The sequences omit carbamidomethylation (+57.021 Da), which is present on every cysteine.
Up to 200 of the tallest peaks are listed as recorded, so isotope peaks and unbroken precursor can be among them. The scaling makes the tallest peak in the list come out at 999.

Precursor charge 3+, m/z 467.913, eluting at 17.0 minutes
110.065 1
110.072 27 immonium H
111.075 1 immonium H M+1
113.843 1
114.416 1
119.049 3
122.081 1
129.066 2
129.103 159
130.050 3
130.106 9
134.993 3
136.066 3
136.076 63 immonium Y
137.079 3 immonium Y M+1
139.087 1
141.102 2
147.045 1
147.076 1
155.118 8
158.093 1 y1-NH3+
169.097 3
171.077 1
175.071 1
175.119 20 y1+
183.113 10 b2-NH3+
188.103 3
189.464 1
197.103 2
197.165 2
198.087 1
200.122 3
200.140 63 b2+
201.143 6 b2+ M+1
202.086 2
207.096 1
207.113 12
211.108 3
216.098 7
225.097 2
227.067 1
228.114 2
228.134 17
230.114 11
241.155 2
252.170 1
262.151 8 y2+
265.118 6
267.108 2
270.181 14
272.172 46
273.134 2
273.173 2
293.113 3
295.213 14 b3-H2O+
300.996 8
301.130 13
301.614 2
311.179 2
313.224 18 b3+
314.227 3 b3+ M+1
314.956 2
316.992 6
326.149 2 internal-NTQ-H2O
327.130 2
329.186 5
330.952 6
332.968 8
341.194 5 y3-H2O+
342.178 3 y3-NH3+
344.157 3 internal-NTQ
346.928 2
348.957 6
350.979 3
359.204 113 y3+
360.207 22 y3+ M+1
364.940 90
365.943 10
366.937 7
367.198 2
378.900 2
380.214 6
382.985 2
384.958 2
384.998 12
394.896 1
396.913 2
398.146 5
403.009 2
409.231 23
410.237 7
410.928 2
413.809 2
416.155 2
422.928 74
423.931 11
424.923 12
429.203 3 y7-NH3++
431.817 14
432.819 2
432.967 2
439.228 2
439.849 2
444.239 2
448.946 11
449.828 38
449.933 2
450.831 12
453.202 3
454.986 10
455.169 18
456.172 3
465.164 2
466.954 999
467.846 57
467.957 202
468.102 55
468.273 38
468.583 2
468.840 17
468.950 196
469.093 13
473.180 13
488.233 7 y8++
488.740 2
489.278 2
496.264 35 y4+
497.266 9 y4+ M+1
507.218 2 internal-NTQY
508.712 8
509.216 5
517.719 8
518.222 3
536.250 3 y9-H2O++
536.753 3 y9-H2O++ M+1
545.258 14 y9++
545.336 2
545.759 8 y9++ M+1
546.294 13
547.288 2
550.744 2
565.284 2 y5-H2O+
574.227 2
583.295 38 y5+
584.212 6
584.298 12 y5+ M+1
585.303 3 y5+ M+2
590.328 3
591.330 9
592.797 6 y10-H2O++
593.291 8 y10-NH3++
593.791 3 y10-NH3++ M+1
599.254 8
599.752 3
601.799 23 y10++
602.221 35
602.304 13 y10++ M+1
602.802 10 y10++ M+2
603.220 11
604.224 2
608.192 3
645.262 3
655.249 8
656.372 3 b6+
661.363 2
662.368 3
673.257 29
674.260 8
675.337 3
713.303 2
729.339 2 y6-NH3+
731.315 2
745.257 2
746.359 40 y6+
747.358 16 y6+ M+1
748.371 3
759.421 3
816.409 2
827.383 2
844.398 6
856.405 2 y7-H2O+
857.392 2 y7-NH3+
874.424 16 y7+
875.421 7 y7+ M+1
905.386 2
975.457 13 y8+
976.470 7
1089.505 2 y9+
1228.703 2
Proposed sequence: AKINTQYSHPSR
Certainty: 0.99
Mods: none
Chemical formula: C60H96N20O19
From protein: Cyclic nucleotide-gated channel alpha-3 (CNGA3, Q16281)
Position in protein: 2-13
Taxon: Homo sapiens
Residues whose order the peaks leave open: A1-K2

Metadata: Sample species: Homo sapiens. The peptides result from digestion with trypsin. Method used for fragmentation: HCD.